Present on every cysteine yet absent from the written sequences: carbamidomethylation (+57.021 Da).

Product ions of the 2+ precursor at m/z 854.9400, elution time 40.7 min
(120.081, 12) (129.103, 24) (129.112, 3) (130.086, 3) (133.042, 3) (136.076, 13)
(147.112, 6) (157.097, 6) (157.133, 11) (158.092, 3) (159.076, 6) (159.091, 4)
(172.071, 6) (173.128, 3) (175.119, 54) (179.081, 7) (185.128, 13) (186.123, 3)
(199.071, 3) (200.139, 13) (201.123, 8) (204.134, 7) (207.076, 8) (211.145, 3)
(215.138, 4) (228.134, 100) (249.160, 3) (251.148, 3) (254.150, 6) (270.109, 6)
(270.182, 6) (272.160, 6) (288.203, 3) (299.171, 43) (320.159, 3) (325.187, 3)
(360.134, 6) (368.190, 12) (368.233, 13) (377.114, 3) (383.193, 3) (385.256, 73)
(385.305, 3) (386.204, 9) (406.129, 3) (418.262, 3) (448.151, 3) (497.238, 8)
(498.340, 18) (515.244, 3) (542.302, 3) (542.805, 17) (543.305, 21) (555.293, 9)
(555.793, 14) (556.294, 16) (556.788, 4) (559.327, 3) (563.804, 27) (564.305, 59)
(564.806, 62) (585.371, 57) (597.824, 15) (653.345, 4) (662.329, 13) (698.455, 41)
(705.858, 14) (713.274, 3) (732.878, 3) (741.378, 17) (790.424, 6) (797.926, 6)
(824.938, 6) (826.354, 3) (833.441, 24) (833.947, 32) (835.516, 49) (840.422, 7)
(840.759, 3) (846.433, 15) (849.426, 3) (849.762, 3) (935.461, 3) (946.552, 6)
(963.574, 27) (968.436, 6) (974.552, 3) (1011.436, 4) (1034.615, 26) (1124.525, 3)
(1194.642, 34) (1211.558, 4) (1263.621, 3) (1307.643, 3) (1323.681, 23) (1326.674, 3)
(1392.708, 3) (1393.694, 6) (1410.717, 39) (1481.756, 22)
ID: (+43.01)-ALASECAQHLSLPLR 99%
Modifications: carbamylation on the N-terminus | Formula: C72H121N23O23S | Monoisotopic mass: 1707.8726 Da | Error: -4.2 ppm | Share of listed intensity explained: 63% | Backbone bonds with an ion: 14 of 14 | Protein: Peptidoglycan recognition protein 1 (PGLYRP1, O75594) | Taxon: Homo sapiens | Measured neutral mass: 1707.865 Da | Order taken from the database: none
Peak assignments: {"228.134": "b2", "385.256": "y3", "585.371": "y5", "175.119": "y1", "835.516": "y7", "299.171": "b3", "698.455": "y6", "1410.717": "y12", "1194.642": "y10", "963.574": "y8", "1034.615": "y9", "1323.681": "y11", "1481.756": "y13", "498.340": "y4", "741.378": "y13++", "597.824": "y10++", "846.433": "precursor-NH3++", "705.858": "y12++", "368.233": "y3-NH3", "185.128": "internal-LA", "200.139": "a2", "368.190": "b4-H2O", "157.133": "internal-LA-CO", "386.204": "b4", "201.123": "internal-LS", "497.238": "b5-H2O", "797.926": "y14++", "254.150": "internal-LAS-H2O", "1393.694": "y12-NH3", "946.552": "y8-NH3", "159.076": "internal-AS", "272.160": "internal-LAS", "360.134": "internal-CAQ", "653.345": "y11-H2O++", "1011.436": "b9", "1211.558": "b11", "158.092": "y1-NH3", "418.262": "y7++", "1392.708": "y12-H2O", "211.145": "internal-LP", "448.151": "internal-ASEC", "173.128": "internal-LS-CO", "1124.525": "b10", "377.114": "internal-SEC", "515.244": "b5", "129.112": "Imm-R", "251.148": "internal-HL", "288.203": "y2", "133.042": "Imm-C(cam)"}

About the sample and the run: The sample analysed here came from Homo sapiens. Conditions of this sample: material: lung tissue; clinical group: adjacent non-tumor lung; method: label-free LC-MS/MS, Q Exactive, basic reversed-phase fractionation; fraction: bRPLC fraction 12. Proteins were subjected to digestion with trypsin. These are HCD spectra.